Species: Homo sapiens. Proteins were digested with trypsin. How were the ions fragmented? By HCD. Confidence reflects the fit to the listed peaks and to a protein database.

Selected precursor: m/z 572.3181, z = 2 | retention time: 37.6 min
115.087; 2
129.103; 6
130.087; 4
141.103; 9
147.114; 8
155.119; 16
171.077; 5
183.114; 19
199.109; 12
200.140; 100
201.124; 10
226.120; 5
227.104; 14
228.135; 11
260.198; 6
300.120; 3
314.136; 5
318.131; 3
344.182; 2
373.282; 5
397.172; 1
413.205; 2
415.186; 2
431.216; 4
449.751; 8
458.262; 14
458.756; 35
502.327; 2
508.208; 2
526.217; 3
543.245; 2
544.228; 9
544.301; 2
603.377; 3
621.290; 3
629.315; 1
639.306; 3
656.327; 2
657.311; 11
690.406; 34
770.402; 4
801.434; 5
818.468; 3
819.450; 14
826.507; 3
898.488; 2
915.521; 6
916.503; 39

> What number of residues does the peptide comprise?
The peptide is 10 residues long.

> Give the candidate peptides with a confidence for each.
{"NIPQ(deam)STEILK": "99%"}

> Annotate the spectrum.
129.103,y1-H2O
130.087,y1-NH3
147.114,y1
199.109,int PQ(deam)-CO
200.140,a2
227.104,int PQ(deam)
228.135,b2
260.198,y2
300.120,int Q(deam)ST-H2O
314.136,int PQ(deam)S
318.131,int Q(deam)ST
344.182,int TEI
373.282,y3
415.186,int PQ(deam)ST
431.216,int STEI
449.751,y8-H2O 2+
458.756,y8 2+
502.327,y4
544.228,int PQ(deam)STE
603.377,y5
657.311,int PQ(deam)STEI
690.406,y6
801.434,y7-H2O
819.450,y7
898.488,y8-H2O
916.503,y8

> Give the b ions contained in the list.
b2.

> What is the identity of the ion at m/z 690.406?
Ion y6 is the peak at m/z 690.406: the last 6 residues (STEILK), charge 1+.

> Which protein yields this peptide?
Proteasome assembly chaperone 1 (PSMG1, O95456), residues 265 to 274.

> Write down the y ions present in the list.
y1, y2, y3, y4, y5, y6, y7 and y8.